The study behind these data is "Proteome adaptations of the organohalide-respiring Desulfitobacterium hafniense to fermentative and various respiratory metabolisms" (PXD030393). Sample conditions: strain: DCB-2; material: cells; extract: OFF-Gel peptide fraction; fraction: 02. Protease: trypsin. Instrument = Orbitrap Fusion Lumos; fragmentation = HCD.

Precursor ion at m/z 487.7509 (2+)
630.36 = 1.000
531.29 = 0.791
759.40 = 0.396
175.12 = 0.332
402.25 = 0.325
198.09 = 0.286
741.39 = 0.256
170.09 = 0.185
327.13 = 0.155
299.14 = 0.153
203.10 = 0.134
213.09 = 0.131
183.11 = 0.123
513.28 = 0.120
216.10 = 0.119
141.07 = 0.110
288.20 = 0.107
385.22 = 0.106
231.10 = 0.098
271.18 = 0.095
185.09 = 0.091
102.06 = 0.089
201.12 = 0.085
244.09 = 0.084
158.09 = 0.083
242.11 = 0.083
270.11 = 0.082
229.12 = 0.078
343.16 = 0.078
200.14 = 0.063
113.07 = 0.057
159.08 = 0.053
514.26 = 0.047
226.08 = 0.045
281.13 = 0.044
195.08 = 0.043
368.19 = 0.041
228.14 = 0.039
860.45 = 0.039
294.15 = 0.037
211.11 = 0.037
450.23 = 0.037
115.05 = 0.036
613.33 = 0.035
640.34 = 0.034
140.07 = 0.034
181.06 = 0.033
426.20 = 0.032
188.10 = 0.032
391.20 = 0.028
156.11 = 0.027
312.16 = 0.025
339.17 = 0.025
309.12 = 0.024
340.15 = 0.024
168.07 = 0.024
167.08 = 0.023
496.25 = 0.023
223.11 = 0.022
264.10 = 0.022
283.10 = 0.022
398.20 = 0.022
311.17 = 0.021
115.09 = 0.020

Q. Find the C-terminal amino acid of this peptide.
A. Residue: arginine (R).

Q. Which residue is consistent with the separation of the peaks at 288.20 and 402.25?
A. The match is asparagine (N): gap 114.05, residue mass 114.04.

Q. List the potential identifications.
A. GGTEVENLR, probability 99%

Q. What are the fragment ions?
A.
immonium E	102.06
b2	115.05
int. GT-H2O	141.07
y1-NH3	158.09
int. GT	159.08
y1	175.12
a3	188.10
b3-H2O	198.09
int. NL-CO	200.14
int. EV-CO	201.12
int. TE-CO	203.10
int. EV-H2O	211.11
int. TE-H2O	213.09
b3	216.10
int. EN-H2O	226.08
int. NL	228.14
int. EV	229.12
int. TE	231.10
int. EN	244.09
y2-NH3	271.18
y2	288.20
b4-H2O	327.13
int. VEN	343.16
y3-NH3	385.22
y3	402.25
b5-H2O	426.20
y8-H2O²⁺	450.23
y4-H2O	513.28
y4-NH3	514.26
y4	531.29
y5-NH3	613.33
y5	630.36
y6-H2O	741.39
y6	759.40
y7	860.45

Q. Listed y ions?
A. y1, y2, y3, y4, y5, y6 and y7.

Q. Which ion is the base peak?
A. For m/z 630.36, the assignment is y5: the last 5 residues (VENLR), charge 1+.

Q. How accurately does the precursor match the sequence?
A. Taking 487.7487 as the calculated m/z, the error equals +4.5 ppm.